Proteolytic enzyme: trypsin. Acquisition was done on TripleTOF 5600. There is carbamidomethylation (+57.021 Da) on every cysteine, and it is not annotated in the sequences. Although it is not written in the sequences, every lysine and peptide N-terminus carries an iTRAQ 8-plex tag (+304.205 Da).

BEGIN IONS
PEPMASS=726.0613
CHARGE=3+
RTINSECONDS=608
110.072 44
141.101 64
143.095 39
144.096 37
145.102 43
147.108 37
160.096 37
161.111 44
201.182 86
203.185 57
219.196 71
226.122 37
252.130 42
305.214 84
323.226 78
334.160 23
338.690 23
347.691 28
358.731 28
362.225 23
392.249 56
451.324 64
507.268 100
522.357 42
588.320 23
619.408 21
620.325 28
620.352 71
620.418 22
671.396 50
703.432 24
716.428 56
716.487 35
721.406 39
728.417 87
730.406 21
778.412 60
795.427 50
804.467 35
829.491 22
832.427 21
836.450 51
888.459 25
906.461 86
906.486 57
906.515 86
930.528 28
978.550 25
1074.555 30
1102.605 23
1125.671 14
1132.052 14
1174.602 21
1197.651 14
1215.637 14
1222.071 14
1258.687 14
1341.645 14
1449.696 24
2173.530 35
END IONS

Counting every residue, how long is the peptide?
A total of 16 residues.

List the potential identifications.
SDITGQPATATTGGYK (prob. 99%)

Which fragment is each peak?
507.268,b2
728.417,y4
305.214,whole tag
620.352,b3
451.324,y1
778.412,b5
906.486,b6
392.249,b1
671.396,y3
721.406,b4
1074.555,b8
930.528,y6
888.459,b6-H2O
1102.605,y8

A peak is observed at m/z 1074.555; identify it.
Peak at m/z 1074.555, assigned b8: the first 8 residues (SDITGQPA), charge 1+.

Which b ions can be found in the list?
b1, b2, b3, b4, b5, b6 and b8.

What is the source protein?
Nicalin (Ahy_B03g068667, A0A445AAF9), residues 172 to 187; it is shared, with other genes numbering 1.

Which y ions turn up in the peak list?
y1, y3, y4, y6 and y8.